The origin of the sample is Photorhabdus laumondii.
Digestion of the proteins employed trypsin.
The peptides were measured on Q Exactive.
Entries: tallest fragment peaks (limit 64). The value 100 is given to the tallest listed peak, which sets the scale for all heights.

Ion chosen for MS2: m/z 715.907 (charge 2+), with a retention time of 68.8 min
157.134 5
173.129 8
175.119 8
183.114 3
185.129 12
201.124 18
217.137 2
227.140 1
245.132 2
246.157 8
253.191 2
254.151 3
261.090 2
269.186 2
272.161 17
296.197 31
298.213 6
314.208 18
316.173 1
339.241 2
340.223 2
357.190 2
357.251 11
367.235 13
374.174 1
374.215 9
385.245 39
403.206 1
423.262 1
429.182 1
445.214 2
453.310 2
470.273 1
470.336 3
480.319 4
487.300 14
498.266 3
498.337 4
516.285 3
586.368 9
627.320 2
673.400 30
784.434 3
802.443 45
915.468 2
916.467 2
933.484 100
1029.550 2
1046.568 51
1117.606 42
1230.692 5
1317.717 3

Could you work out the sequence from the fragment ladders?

Precursor: m/z 715.907; charge: 2+; neutral mass: 1429.799 Da.

y series, read from the C-terminus, beginning at water plus a proton (19.018):
y1 175.119: +156.101 = R
y2 246.157: +71.038 = A
y3 374.215: +128.058 = Q
y4 487.300: +113.085 = L/I
y5 586.368: +99.068 = V
y6 673.400: +87.032 = S
y7 802.443: +129.043 = E
y8 933.484: +131.041 = M
y9 1046.568: +113.084 = L/I
y10 1117.606: +71.038 = A
y11 1230.692: +113.086 = L/I
y12 1317.717: +87.025 = S
From the last y ion to the intact peptide (MH+): 113.09 = L/I

b series (read from the N-terminus; start 1.007, a proton):
b2 201.124: +200.117 = maybe L/I + S, or T + V; order not shown
b3 314.208: +113.084 = L/I
b4 385.245: +71.037 = A

Result: LSIAIMESVLQAR, 1429.796 Da (calculated). Caveat: nothing in these steps tells L from I.

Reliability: high, 99%
Peak identities: {"y8": 933.484, "y9": 1046.568, "y7": 802.443, "y10": 1117.606, "b4": 385.245, "b3-H2O": 296.197, "y6": 673.400, "b3": 314.208, "b2": 201.124, "internal SIA": 272.161, "y4": 487.300, "b4-H2O": 367.235, "internal IA": 185.129, "a4": 357.251, "y3": 374.215, "y5": 586.368, "a2": 173.129, "y2": 246.157, "y1": 175.119, "internal IAI": 298.213, "internal IA-CO": 157.134, "y11": 1230.692, "b5-H2O": 480.319, "y12": 1317.717, "internal SIA-H2O": 254.151, "y7-H2O": 784.434, "b2-H2O": 183.114, "internal IM": 245.132, "internal ME": 261.090, "y8-H2O isotope": 916.467, "internal IM-CO": 217.137, "y8-H2O": 915.468, "y3-NH3": 357.190, "y9-NH3": 1029.550, "internal AIME": 445.214, "internal IME": 374.174, "y4-NH3": 470.273, "internal AIM": 316.173}